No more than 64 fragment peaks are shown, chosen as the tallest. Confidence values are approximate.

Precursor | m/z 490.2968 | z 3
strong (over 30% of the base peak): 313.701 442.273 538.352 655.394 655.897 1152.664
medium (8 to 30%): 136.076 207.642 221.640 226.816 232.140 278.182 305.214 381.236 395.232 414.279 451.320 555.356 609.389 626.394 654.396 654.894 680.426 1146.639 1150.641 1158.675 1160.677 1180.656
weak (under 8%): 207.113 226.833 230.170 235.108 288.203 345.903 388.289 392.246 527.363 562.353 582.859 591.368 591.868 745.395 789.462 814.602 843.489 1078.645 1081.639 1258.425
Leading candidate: (tmtpro)-HIAYAASK(tmtpro)
Confidence: secure
Other contenders: none
Modified residues: a TMTpro tag on the N-terminus and a TMTpro tag on K8
Elemental formula: C55[13C]14H111N13[15N]4O17
Intensity explained: 52%
Backbone bonds with an ion: 7 of 7
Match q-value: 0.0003
Observed mass: 1467.869 Da
Interpreted peaks:
| m/z | ion |
|---|---|
| 136.076 | imm Y |
| 207.113 | int(AY-28) |
| 221.640 | b1(2+) |
| 235.108 | int(AY) |
| 278.182 | b2(2+) |
| 305.214 | cleaved tag |
| 313.701 | b3(2+) |
| 395.232 | b4(2+) |
| 414.279 | a1 |
| 442.273 | b1 |
| 451.320 | y1 |
| 527.363 | a2 |
| 538.352 | y2 |
| 555.356 | b2 |
| 609.389 | y3 |
| 626.394 | b3 |
| 680.426 | y4 |
| 789.462 | b4 |
| 843.489 | y5 |

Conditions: The protease here was trypsin. MS used: Orbitrap Fusion Lumos.